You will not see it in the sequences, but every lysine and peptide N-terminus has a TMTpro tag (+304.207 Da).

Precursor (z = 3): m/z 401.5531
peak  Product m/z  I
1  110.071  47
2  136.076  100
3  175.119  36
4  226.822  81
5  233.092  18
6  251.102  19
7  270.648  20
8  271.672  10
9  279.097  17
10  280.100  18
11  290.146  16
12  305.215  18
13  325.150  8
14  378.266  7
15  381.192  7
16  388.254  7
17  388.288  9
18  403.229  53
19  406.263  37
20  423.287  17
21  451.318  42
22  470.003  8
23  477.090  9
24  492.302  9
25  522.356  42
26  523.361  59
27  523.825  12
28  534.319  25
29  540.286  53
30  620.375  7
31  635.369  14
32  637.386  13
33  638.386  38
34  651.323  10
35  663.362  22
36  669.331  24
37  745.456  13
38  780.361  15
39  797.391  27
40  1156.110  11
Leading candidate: TQEHLDR, probability 99%
Chemical formula: C44[13C]7H84N14[15N]2O17
Calculated mass: 1201.6376 Da
Precursor mass error: -0.1 ppm
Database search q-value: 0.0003
Neutral mass: 1201.637 Da
Ions assigned:
175.119  y1
290.146  y2
403.229  y3
540.286  y4
270.648  y4^2+
669.331  y5
797.391  y6
406.263  b1
534.319  b2
663.362  b3
651.323  y5-18
780.361  y6-17
378.266  a1
635.369  a3
110.071  Imm-H
305.215  tag ion

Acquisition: The proteins had been digested by trypsin. MS/MS acquired on Orbitrap Fusion Lumos.